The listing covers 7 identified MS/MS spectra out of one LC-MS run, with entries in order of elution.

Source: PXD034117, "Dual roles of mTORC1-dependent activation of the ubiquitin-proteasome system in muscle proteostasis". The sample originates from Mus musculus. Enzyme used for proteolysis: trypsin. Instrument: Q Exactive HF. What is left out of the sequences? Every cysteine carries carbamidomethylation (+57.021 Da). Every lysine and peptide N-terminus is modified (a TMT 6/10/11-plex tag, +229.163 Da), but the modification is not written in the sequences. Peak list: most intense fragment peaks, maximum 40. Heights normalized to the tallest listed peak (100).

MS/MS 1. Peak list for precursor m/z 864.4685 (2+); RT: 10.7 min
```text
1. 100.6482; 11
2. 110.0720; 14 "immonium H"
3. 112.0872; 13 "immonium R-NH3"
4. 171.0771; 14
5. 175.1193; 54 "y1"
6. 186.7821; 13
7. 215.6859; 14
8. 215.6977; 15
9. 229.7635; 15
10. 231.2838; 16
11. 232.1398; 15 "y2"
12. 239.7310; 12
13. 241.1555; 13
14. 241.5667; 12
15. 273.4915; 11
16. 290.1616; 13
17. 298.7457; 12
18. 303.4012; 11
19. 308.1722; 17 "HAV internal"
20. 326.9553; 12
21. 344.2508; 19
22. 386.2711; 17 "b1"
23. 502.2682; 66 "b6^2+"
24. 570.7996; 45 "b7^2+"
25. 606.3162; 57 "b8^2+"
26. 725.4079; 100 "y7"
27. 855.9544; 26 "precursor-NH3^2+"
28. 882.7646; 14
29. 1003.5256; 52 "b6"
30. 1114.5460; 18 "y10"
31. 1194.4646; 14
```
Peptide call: RVEHHDHAVVSGR
Probability correct: 0.99
Monoisotopic mass: 1726.9178 Da; Precursor mass error: +2.7 ppm; Intensity explained: 67%; Measured neutral mass: 1726.922 Da; Order taken from the database: V2-E3, H4-D6, V9-S11

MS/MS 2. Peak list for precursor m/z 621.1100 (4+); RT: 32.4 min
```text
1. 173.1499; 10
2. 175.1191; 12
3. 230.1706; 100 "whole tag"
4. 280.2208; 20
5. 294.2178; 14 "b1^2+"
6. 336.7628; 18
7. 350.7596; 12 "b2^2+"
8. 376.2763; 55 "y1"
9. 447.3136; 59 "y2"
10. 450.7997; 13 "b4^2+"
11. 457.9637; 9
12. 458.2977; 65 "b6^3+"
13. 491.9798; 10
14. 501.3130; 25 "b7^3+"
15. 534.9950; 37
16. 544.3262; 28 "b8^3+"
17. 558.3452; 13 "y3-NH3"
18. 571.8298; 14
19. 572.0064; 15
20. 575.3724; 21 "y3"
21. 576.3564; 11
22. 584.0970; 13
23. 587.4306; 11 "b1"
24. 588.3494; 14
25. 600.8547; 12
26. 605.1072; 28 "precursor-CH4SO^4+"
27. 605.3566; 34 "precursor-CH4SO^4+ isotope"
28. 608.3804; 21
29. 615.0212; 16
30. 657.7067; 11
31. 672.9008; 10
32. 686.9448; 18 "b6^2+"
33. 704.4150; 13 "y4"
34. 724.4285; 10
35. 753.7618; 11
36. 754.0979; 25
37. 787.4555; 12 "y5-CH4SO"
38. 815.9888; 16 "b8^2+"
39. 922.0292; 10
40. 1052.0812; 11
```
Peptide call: KLAEKDEEM[+15.9949]EQAK
Probability correct: 0.99
Monoisotopic mass: 2480.3968 Da; Precursor mass error: +5.7 ppm; Intensity explained: 63%; Measured neutral mass: 2480.411 Da; Order taken from the database: A3-E4, K5-D6

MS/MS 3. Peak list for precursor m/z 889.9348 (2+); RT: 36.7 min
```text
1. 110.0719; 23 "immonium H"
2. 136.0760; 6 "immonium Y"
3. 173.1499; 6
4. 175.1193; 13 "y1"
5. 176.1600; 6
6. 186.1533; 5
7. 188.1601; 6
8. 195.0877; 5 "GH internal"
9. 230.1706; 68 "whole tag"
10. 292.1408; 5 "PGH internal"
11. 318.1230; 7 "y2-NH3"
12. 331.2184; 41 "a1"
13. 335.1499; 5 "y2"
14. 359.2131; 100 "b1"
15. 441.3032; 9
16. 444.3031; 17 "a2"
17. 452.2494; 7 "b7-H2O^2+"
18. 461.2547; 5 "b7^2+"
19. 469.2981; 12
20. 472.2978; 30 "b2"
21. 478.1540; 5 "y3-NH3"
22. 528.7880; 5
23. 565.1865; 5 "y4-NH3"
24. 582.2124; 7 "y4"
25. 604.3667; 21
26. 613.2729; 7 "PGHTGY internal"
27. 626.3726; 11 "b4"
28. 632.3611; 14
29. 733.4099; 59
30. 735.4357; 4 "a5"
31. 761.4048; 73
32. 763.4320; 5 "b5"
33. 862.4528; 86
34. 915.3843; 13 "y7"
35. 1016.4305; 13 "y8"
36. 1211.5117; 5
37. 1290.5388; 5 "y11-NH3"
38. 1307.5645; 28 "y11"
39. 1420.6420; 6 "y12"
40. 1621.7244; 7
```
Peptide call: ELPGHTGYLSCCR
Probability correct: 0.99
Monoisotopic mass: 1777.8443 Da; Precursor mass error: +6.1 ppm; Intensity explained: 58%; Measured neutral mass: 1777.855 Da; Order taken from the database: P3-G4, Y8-L9, S10-C11

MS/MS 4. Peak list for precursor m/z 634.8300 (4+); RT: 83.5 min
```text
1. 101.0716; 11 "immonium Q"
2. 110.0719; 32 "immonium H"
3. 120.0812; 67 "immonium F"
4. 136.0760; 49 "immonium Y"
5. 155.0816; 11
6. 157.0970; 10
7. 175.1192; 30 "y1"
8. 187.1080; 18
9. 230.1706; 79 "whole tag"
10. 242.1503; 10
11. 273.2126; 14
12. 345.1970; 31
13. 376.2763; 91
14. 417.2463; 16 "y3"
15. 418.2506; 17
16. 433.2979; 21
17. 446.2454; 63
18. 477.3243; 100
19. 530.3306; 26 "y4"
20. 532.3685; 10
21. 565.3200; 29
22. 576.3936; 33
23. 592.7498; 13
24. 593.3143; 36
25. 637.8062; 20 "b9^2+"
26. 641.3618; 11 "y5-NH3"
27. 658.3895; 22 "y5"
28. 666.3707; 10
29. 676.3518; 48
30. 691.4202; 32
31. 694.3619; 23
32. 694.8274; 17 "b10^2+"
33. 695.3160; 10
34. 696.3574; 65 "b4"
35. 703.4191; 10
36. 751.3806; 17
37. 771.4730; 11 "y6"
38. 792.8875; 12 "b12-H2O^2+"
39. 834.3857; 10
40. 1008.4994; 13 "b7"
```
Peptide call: GFFDPNTHENLTYLQLLER
Probability correct: 0.90
Monoisotopic mass: 2535.2961 Da; Precursor mass error: -2.0 ppm; Intensity explained: 42%; Measured neutral mass: 2535.291 Da; Order taken from the database: G1-D4, P5-T7, H8-E9, L11-Y13, L17-E18

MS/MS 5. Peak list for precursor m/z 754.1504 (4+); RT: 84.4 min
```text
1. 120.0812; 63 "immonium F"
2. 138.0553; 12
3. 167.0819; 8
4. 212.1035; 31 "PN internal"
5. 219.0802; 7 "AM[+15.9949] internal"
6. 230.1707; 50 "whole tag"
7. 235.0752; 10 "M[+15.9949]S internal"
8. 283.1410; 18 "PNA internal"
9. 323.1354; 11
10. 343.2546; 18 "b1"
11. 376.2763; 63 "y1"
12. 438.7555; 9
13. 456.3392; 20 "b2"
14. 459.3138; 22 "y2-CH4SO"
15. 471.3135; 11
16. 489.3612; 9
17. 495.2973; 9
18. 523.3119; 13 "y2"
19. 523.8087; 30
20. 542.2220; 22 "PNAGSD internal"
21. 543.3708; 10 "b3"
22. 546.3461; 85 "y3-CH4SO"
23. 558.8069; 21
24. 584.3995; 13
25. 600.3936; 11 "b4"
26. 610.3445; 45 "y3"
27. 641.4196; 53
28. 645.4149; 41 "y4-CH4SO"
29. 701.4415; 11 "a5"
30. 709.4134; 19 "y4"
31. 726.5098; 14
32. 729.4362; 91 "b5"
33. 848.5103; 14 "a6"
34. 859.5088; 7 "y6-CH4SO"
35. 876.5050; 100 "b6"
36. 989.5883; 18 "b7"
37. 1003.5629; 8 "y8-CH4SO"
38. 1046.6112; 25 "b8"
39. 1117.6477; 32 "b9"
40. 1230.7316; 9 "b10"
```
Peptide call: LISGEFIGALAM[+15.9949]SEPNAGSDVVSM[+15.9949]K
Probability correct: 0.99
Monoisotopic mass: 3012.5554 Da; Precursor mass error: +5.7 ppm; Intensity explained: 81%; Source protein: Isovaleryl-CoA dehydrogenase, mitochondrial (Ivd, Q9JHI5); Measured neutral mass: 3012.572 Da; Order taken from the database: A11-V21

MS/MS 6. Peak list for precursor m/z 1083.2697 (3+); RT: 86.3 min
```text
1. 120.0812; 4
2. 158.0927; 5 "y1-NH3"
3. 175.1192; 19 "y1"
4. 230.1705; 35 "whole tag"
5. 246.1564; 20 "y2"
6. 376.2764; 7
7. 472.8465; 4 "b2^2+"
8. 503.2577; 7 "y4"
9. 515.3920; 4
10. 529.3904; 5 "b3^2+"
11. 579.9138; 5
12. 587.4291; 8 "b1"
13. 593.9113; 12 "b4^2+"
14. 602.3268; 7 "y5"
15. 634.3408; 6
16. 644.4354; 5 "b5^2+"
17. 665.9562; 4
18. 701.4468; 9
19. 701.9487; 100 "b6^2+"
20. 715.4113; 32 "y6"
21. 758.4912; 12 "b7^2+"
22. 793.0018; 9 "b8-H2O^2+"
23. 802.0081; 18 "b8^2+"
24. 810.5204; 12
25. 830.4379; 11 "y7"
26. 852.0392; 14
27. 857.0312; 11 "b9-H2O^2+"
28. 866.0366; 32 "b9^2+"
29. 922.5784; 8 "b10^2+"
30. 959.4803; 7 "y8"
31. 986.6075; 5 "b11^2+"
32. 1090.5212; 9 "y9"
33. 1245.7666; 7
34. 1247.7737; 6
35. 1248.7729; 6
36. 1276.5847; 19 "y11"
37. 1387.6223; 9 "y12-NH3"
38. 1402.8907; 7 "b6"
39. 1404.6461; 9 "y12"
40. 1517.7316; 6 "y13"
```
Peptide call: KKLETDISQIQGEMEDIVQEAR
Probability correct: 0.99
Monoisotopic mass: 3246.7738 Da; Precursor mass error: +4.1 ppm; Intensity explained: 83%; Measured neutral mass: 3246.787 Da; Order taken from the database: G12-E13, Q19-E20

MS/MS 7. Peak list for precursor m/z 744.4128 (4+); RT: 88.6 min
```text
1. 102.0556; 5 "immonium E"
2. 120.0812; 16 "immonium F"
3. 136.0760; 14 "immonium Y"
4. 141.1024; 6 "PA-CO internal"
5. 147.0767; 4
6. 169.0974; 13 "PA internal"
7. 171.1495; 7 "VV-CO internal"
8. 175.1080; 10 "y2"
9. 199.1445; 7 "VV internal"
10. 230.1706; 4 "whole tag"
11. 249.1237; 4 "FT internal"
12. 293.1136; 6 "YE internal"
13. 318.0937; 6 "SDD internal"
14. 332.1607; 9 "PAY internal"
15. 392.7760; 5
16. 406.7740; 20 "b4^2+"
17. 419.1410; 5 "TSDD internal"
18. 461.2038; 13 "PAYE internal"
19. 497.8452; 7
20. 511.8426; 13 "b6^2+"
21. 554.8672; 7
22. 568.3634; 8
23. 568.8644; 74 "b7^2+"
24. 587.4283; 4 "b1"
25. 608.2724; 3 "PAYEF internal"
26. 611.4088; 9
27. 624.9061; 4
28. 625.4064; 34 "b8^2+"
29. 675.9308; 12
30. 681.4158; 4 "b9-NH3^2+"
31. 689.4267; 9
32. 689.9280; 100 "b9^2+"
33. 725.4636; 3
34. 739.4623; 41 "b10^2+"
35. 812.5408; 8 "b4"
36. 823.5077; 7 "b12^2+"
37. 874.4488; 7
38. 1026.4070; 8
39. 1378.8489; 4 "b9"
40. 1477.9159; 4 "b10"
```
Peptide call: KGPAPLNLEVPAYEFTSDDVVVVG
Probability correct: 0.90
Monoisotopic mass: 2973.6105 Da; Precursor mass error: +3.9 ppm; Intensity explained: 84%; Source protein: Cytochrome b-c1 complex subunit Rieske, mitochondrial (Uqcrfs1, Q9CR68); Measured neutral mass: 2973.622 Da; Order taken from the database: G2-A4, P5-L6, P11-A12, Y13-V22, V23-G24